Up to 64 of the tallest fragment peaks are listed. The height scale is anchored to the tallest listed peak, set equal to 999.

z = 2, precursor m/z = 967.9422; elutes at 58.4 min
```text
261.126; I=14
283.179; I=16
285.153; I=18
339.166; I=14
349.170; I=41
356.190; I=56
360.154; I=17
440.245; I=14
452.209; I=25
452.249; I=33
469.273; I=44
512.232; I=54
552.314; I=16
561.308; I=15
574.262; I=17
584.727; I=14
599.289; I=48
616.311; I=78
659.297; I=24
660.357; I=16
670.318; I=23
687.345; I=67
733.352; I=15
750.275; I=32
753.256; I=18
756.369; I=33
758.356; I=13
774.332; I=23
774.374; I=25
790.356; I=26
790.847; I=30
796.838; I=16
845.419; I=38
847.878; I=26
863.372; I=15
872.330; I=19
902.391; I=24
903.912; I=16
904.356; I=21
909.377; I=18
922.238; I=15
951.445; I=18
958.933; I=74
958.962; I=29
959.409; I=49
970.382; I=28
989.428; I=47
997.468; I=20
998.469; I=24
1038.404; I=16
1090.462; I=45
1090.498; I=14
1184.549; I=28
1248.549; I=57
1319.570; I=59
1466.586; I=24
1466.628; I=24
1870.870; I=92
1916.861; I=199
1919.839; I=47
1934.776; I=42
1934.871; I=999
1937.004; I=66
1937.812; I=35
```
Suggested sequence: AGLNLM(ox)ASATSQDFYDSK
ID confidence: 0.99
PTMs: oxidation on M6
Measured neutral mass: 1933.870 Da
Order not shown by the fragments: A1-G2, L3-N4, D16-K18
Interpreted peaks: 285.153 is internal-GLN, 339.166 is b4-17, 349.170 is y3, 356.190 is b4, 452.249 is b5-17, 469.273 is b5, 512.232 is y4, 552.314 is b6-64, 599.289 is b6-17, 616.311 is b6, 659.297 is y5, 670.318 is b7-17, 687.345 is b7, 756.369 is b8-18, 774.332 is y6, 774.374 is b8, 790.356 is y14(2+), 845.419 is b9, 902.391 is y7, 903.912 is y16(2+), 958.933 is prec-18(2+), 989.428 is y8, 1090.462 is y9, 1248.549 is y11, 1319.570 is y12, 1466.628 is y13, 1934.871 is prec

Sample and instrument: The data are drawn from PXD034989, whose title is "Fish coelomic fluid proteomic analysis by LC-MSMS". Digested with trypsin. Source instrument: timsTOF Pro.